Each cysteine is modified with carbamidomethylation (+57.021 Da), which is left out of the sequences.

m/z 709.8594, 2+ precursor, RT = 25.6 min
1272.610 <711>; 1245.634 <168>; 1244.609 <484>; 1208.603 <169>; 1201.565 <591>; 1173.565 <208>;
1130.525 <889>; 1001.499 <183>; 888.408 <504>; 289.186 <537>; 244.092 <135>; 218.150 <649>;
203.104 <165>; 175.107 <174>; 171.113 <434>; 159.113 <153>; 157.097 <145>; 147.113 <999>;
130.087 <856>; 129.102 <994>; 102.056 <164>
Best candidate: TTEEARAELEAAK
Assignment confidence: 0.99
Calculated mass: 1417.7049 Da
Precursor mass error: -0.5 ppm
Explained intensity: 85%
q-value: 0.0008
From protein: Glucose-6-phosphate isomerase (DPMN_173383, A0A9D4E2K9)
Position in protein: 446-458
Species: Dreissena polymorpha
Fragment matches: y1 (147.113), y1-H2O (129.102), b10 (1130.525), y1-NH3 (130.087), b12 (1272.610), y2 (218.150), b11 (1201.565), y3 (289.186), b8 (888.408), a12 (1244.609), b9 (1001.499), a2 (175.107), b2 (203.104), Imm-E (102.056)

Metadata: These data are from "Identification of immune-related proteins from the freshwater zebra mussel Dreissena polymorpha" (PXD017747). Species of origin: Dreissena polymorpha. Proteins were proteolysed with trypsin. MS instrument: Q Exactive HF.